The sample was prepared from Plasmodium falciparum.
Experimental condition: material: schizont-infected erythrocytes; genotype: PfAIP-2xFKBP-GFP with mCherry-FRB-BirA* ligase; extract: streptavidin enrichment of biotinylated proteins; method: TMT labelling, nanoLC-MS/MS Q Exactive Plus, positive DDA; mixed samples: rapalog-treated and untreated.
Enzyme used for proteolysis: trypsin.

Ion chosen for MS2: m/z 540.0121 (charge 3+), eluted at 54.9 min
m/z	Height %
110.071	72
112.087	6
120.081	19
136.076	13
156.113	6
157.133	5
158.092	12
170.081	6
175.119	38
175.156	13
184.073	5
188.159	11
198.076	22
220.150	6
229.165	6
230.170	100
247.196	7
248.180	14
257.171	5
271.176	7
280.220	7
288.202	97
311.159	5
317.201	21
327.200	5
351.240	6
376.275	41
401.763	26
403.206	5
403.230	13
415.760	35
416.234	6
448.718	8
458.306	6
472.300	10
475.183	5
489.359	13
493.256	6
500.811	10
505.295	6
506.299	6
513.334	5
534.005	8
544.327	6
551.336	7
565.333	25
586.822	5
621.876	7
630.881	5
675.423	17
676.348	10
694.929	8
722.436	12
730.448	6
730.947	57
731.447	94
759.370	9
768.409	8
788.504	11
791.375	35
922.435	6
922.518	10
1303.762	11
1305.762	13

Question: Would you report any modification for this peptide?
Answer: Yes, it is modified: a TMT 6/10/11-plex tag on the N-terminus, a TMT 6/10/11-plex tag on K1 and a TMT 6/10/11-plex tag on K8.

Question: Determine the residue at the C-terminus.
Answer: Lysine, K.

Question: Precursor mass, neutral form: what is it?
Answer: Taking the proton mass 1.00728 off the m/z and then multiplying by 3 gives 1617.014 Da.

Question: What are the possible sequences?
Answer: [+229.1629]-K[+229.1629]NELGELK[+229.1629]
Confidence: strong
Close rivals: [+229.1629]-NK[+229.1629]ELLGEK[+229.1629] (very weak)
Another sequence also explains some of the peaks.

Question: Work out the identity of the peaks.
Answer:
ion	m/z
intact tag	230.170
b2²⁺	351.240
y1	376.275
b3²⁺	415.760
b4²⁺	472.300
y2	489.359
b5²⁺	500.811
p-H2O³⁺	534.005
b6²⁺	565.333
b7²⁺	621.876
y4	675.423
y5	788.504

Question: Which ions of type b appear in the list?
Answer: b2, b3, b4, b5, b6 and b7.